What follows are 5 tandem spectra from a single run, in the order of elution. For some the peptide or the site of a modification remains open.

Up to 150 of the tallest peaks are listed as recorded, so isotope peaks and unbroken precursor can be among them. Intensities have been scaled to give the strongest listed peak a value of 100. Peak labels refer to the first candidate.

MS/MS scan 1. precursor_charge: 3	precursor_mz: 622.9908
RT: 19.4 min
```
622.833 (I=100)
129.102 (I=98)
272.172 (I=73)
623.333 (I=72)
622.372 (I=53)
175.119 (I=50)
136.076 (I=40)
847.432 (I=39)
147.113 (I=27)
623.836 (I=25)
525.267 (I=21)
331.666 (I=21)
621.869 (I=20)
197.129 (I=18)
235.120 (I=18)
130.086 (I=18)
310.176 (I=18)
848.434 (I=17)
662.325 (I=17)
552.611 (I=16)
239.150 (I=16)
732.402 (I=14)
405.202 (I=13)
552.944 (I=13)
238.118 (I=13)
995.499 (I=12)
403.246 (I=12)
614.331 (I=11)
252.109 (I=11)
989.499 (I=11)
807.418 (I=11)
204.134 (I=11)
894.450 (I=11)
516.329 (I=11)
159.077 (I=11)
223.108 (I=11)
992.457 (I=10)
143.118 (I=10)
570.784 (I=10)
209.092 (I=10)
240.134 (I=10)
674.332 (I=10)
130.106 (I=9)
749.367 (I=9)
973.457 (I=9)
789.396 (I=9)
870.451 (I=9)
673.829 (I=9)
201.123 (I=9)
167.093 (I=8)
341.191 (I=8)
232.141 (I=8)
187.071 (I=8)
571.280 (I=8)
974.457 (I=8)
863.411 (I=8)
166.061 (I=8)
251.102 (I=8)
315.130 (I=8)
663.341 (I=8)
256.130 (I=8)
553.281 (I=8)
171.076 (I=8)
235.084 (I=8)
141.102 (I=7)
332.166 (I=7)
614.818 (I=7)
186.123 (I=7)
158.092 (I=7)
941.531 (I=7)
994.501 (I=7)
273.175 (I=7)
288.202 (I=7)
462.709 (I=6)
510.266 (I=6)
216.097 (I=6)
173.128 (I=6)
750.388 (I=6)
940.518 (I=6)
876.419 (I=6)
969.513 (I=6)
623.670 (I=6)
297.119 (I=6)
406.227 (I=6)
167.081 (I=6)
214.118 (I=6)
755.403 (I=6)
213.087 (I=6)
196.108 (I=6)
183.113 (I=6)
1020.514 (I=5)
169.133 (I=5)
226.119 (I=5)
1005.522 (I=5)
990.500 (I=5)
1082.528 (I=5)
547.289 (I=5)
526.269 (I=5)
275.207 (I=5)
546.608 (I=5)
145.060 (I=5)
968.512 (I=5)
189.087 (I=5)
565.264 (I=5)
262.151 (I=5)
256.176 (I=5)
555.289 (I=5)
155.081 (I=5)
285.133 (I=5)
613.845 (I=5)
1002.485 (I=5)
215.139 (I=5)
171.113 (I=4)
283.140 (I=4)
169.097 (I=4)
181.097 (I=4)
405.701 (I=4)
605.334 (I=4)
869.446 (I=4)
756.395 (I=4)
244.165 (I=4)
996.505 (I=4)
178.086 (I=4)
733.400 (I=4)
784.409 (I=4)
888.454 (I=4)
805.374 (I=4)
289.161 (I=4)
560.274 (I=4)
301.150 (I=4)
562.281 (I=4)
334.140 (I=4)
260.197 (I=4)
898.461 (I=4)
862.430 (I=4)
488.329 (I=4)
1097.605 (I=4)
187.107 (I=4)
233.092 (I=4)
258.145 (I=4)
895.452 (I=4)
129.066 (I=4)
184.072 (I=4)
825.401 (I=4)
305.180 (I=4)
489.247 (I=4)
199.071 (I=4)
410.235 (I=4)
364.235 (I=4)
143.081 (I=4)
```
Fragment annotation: 147.113 y1 +K | 204.134 y2 +G | 341.191 y3 +H | 555.289 y5 +VD | 749.367 y7 +GH | 1020.514 y10 +GTI | 301.150 b2 +[Carbamidomethyl]-DK | 847.432 b7 | 1005.522 b9 +GT | 129.102 y1-H2O | 130.086 y1-NH3 | 186.123 y2-H2O | 187.107 y2-NH3 | 674.332 y6-H2O | 283.140 b2-H2O | 145.060 a1 | 130.106 y1-H2O M+1 | 848.434 b7 M+1
Putative peptide: [Carbamidomethyl]-DKPHVNVGTIGHVDHGK, 0.15 / DKPH[Carbamidomethyl]VNVGTIGHVDHGK, 0.10 / DK[Carbamidomethyl]PHVNVGTIGHVDHGK, 0.05 / none of these, 0.70
Same sequence; the site is what is uncertain.
Precursor neutral mass: 1865.951 Da

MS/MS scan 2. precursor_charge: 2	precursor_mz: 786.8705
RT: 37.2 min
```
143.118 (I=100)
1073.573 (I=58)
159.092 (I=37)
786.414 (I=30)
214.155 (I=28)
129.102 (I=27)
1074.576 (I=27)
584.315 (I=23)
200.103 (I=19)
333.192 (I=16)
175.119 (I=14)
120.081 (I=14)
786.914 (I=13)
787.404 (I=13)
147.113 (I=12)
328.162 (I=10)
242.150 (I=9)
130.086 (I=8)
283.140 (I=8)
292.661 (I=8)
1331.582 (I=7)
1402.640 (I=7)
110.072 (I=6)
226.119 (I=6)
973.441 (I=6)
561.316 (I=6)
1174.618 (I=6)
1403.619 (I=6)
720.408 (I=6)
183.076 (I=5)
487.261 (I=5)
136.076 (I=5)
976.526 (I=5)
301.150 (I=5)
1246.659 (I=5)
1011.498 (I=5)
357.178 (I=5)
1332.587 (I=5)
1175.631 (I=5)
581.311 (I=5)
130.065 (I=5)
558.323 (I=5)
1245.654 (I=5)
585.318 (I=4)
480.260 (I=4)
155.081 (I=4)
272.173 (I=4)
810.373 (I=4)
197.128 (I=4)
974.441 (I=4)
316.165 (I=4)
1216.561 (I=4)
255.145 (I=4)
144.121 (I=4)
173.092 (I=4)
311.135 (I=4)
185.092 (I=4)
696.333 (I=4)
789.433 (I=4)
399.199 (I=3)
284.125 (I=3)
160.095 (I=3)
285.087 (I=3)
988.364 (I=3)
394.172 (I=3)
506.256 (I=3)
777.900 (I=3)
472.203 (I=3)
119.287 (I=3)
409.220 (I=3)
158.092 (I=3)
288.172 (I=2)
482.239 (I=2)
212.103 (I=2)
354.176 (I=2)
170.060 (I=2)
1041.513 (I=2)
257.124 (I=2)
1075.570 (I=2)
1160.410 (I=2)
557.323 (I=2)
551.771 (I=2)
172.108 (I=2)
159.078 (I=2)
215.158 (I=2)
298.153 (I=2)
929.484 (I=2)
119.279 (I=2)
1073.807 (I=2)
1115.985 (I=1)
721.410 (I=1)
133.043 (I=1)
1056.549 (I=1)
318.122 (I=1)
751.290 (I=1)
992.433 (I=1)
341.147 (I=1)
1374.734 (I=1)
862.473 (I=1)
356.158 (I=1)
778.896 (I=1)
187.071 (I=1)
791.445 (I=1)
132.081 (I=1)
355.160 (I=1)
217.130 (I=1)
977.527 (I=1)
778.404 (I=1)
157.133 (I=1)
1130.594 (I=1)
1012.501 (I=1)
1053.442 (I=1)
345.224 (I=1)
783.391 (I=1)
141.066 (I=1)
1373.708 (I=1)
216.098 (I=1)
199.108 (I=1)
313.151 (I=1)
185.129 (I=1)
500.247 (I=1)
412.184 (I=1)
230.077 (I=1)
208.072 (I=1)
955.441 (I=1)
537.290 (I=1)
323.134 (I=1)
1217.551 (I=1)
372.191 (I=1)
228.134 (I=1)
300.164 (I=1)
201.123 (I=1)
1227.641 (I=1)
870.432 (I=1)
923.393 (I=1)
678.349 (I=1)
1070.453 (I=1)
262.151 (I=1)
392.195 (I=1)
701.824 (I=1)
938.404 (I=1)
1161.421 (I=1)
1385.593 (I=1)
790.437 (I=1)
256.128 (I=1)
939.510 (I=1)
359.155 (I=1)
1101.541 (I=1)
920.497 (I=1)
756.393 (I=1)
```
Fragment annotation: 147.113 y1 +K | 333.192 y2 +W | 480.260 y3 +F | 581.311 y4 +T | 696.333 y5 +D | 810.373 y6 +N | 973.441 y7 +Y | 1101.541 y8 +K | 1216.561 y9 +D | 1331.582 y10 +D | 1402.640 y11 +A | 701.824 y11^2+ | 242.150 b2 +[Carbamidomethyl]-IA | 357.178 b3 +D | 472.203 b4 +D | 992.433 b8 | 129.102 y1-H2O | 130.086 y1-NH3 | 316.165 y2-NH3 | 955.441 y7-H2O | 1385.593 y11-NH3 | 143.118 a1 | 214.155 a2 | 159.078 internal AD-CO | 187.071 internal AD | 230.077 internal ND | 359.155 internal DDK | 120.081 imm(F) | 136.076 imm(Y) | 159.092 imm(W) | 144.121 a1 M+1 | 160.095 imm(W) M+1 | 215.158 a2 M+1 | 974.441 y7 M+1 | 1332.587 y10 M+1
Putative peptide: [Carbamidomethyl]-IADDKYNDTFWK, 0.90
Modifications: carbamidomethylation on the N-terminus
Precursor mass error: +0.5 ppm
Intensity explained: 42%
From protein: Endoplasmin (HSP90B1, P14625)
Residues: 475-486
Precursor neutral mass: 1571.726 Da

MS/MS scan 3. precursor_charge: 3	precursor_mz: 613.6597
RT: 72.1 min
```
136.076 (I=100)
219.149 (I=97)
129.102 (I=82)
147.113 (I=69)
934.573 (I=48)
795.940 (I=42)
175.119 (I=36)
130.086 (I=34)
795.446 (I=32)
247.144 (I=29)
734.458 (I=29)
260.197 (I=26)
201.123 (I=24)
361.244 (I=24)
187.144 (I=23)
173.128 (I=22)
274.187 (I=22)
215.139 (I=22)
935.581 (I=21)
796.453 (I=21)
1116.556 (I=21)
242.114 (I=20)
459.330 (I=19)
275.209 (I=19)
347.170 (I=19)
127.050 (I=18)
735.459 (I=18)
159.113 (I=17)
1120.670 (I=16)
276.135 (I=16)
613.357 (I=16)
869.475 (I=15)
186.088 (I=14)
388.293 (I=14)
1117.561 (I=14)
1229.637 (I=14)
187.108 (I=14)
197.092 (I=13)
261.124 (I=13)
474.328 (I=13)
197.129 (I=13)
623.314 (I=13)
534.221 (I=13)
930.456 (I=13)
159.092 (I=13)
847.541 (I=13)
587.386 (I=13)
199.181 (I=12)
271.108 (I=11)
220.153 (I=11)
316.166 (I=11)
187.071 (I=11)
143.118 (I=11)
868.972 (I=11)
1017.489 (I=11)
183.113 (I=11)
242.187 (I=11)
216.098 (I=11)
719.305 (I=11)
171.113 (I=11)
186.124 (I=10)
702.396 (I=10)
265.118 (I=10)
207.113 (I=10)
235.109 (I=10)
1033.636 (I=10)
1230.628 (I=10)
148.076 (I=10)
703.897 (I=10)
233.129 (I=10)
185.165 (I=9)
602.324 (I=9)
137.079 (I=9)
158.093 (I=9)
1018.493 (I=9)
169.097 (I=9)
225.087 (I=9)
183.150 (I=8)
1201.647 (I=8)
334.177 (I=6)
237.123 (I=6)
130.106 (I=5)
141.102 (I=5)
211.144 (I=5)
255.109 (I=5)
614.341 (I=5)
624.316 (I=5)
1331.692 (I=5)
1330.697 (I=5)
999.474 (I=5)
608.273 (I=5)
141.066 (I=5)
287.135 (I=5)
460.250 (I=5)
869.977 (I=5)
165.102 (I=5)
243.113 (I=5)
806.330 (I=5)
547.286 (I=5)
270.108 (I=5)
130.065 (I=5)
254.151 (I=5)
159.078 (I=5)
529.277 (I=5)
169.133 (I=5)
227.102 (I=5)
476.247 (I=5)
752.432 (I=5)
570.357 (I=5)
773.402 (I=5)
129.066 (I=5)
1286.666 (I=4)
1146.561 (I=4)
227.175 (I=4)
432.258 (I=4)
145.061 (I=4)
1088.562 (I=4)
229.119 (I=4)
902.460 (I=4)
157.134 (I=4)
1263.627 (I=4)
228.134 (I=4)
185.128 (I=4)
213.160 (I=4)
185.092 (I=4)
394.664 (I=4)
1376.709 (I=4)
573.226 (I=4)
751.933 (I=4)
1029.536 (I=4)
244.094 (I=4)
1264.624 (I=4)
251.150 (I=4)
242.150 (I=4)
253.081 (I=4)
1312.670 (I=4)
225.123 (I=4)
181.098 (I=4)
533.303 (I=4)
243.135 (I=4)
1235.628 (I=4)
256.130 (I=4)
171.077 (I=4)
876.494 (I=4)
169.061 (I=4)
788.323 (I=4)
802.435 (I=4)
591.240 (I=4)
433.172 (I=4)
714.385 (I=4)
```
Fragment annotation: 147.113 y1 +K | 275.209 y2 +K | 388.293 y3 +L | 459.330 y4 +A | 587.386 y5 +Q | 734.458 y6 +F | 847.541 y7 +L | 934.573 y8 +S | 1033.636 y9 +V | 1120.670 y10 +S | 703.897 y13^2+ +TGQ | 270.108 b2 +[Carbamidomethyl]-DP | 433.172 b3 +Y | 534.221 b4 +T | 591.240 b5 +G | 719.305 b6 +Q | 806.330 b7 +S | 129.102 y1-H2O | 130.086 y1-NH3 | 570.357 y5-NH3 | 573.226 b5-H2O | 788.323 b7-H2O | 145.061 a1 | 242.114 a2 | 287.135 internal TGQ | 347.170 internal FQA | 136.076 imm(Y) | 130.106 y1-H2O M+1 | 137.079 imm(Y) M+1 | 735.459 y6 M+1 | 935.581 y8 M+1
Putative peptide: [Carbamidomethyl]-DPYTGQSVSLFQALKK, 0.75 / none of these, 0.25
Precursor neutral mass: 1837.957 Da

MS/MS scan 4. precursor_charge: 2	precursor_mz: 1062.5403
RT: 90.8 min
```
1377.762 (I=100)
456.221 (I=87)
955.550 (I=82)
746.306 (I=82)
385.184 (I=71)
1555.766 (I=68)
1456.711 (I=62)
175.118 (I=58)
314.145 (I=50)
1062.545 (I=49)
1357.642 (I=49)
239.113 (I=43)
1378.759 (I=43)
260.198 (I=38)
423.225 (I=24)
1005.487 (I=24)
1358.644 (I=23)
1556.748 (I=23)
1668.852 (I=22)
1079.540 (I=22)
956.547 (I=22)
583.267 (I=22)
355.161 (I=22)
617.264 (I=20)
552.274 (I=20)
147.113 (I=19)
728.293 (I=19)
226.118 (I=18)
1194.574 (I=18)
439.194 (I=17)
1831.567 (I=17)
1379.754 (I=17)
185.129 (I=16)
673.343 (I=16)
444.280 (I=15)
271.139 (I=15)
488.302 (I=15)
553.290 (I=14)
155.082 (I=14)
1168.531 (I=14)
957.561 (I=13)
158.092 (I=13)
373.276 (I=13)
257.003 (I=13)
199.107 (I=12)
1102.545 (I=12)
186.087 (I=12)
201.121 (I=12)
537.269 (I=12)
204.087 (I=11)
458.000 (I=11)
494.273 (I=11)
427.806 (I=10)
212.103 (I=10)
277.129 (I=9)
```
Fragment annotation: 175.118 y1 +R | 494.273 y4 +TFA | 1079.540 y9 | 1194.574 y10 +D | 1357.642 y11 +Y | 1456.711 y12 +V | 1555.766 y13 +V | 1668.852 y14 +I | 186.087 b2 +[Carbamidomethyl]-GA | 314.145 b3 +Q | 385.184 b4 +A | 456.221 b5 +A | 439.194 b5-NH3 | 552.274 b6-NH3 | 158.092 a2 | 1062.545 prec^2+ | 185.129 internal AI | 271.139 internal AQA | 1358.644 y11 M+1
Putative peptide: [Carbamidomethyl]-GAQAAIVVYDITNQETFAR, 0.60 / none of these, 0.40
Precursor neutral mass: 2123.066 Da

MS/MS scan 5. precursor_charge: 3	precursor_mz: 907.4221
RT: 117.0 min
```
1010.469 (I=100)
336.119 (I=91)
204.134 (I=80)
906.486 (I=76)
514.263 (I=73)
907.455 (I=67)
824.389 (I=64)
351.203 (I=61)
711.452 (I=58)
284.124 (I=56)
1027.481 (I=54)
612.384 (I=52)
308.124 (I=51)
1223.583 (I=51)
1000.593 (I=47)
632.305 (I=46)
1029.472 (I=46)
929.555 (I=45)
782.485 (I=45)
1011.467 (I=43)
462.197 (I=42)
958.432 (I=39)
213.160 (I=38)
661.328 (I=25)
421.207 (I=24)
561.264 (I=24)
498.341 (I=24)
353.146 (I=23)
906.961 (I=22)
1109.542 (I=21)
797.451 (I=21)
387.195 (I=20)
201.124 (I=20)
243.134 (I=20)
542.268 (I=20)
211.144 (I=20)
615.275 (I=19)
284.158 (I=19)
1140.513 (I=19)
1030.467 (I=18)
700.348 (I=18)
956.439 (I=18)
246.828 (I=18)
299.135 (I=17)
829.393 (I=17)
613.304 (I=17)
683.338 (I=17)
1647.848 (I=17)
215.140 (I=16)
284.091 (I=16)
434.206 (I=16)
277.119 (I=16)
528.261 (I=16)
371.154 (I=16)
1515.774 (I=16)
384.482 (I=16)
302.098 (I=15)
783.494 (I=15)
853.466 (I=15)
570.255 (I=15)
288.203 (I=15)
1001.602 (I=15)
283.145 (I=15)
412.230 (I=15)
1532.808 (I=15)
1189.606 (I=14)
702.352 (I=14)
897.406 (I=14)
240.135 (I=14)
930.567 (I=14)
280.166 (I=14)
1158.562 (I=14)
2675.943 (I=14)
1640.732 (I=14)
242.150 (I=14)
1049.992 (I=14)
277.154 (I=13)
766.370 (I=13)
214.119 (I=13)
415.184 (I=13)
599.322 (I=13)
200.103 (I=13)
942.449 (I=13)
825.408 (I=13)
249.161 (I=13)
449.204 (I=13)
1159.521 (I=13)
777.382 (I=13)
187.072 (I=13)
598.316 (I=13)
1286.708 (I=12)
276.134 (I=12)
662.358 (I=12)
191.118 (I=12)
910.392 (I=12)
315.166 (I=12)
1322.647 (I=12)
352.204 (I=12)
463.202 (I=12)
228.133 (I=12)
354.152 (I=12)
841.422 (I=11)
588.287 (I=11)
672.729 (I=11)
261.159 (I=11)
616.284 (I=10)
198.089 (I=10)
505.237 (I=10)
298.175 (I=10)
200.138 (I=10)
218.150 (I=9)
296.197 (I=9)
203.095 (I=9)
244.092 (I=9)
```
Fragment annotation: 204.134 y2 +GK | 351.203 y3 +F | 514.263 y4 +Y | 700.348 y5 +W | 829.393 y6 +E | 958.432 y7 +E | 1029.472 y8 +A | 336.119 b3 +N[Deamidated]GY | 449.204 b4 +I | 910.392 b8 | 1140.513 y9-NH3 | 570.255 y9-H2O^2+ | 615.275 b6-H2O | 308.124 a3 | 421.207 a4 | 240.135 internal APA | 280.166 internal IPS-H2O | 284.124 internal PAD | 298.175 internal IPS | 299.135 internal PSN | 371.154 internal PADS | 462.197 internal PSNY | 561.264 internal PSNYV | 632.305 internal PSNYVA | 352.204 y3 M+1 | 463.202 internal PSNY M+1 | 1030.467 y8 M+1
Putative peptide: N[Deamidated]GYIPSNYVAPADSIQAEEWYFGK, 0.90
Modifications: deamidation on N1
Precursor mass error: +0.1 ppm
Intensity explained: 32%
From protein: Tyrosine-protein kinase Yes (YES1, P07947)
Residues: 139-162
Precursor neutral mass: 2719.244 Da

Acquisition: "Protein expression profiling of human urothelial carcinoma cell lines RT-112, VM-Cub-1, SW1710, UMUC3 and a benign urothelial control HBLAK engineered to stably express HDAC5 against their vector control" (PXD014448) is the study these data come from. The sample was taken from Homo sapiens. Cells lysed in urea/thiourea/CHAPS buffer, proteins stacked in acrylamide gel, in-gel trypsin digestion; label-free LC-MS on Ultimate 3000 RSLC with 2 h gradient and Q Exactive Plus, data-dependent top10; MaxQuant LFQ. Recorded for this sample: strain: HBLAK; material: cultured cells; genotype: empty vector control; health: benign urothelial; medium: CnT-Prime epithelial culture medium. Digested with trypsin. Fragmented using HCD.